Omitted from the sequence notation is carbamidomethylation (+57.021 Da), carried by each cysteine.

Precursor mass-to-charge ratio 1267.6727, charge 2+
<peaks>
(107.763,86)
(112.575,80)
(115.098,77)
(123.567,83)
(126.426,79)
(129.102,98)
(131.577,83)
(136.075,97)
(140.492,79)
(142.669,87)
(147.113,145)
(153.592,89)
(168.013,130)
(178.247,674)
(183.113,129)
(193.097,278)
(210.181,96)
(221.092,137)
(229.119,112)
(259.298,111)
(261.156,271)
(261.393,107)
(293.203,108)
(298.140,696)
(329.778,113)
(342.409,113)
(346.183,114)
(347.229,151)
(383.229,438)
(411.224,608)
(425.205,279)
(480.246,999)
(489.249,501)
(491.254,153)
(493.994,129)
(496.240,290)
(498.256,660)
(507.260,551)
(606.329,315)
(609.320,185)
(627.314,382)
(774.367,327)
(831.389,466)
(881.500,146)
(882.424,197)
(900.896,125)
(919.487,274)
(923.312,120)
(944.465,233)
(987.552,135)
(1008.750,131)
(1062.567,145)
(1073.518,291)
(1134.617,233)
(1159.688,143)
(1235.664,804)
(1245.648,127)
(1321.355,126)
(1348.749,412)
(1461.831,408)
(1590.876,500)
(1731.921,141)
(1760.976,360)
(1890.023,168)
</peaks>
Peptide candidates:
* (+26)-VGDLSFEGLELITSKDVVVCSIK (90%)
Mods: an acetaldehyde adduct on the N-terminus
Theoretical neutral mass: 2533.3349 Da
Precursor error: -1.6 ppm
Backbone bonds with an ion: 17 of 22
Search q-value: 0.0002
From protein: Large ribosomal subunit protein bL25 (rplY, A0A2M8TU77)
Position in protein: 161-183
Taxon: Prevotella intermedia
Precursor neutral mass: 2533.331 Da
Residues whose order the peaks leave open: V1-G2, S14-K15, D16-V18, S21-I22
Peak identities:
* 480.246 = b(5)-18
* 1235.664 = y(11)
* 298.140 = b(3)
* 498.256 = b(5)
* 411.224 = b(4)
* 507.260 = y(4)
* 489.249 = y(4)-18
* 1590.876 = y(14)
* 831.389 = b(8)
* 383.229 = a(4)
* 1348.749 = y(12)
* 1461.831 = y(13)
* 627.314 = b(6)-18
* 1760.976 = y(16)
* 774.367 = b(7)
* 606.329 = y(5)
* 1073.518 = b(10)
* 919.487 = y(8)
* 944.465 = b(9)
* 1134.617 = y(10)
* 1890.023 = y(17)
* 347.229 = y(3)
* 1062.567 = y(19)^2
* 147.113 = y(1)
* 183.113 = b(2)
* 229.119 = internal-DL
* 129.102 = y(1)-18

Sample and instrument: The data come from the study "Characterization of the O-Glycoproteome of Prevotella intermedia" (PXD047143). Taxonomy: Prevotella intermedia ATCC 25611 = DSM 20706. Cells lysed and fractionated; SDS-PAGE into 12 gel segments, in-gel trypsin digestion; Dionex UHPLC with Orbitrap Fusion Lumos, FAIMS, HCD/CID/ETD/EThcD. Sample details: strain: ATCC 25611. Peptides were generated by digestion with trypsin. Acquisition was done on Orbitrap Fusion Lumos.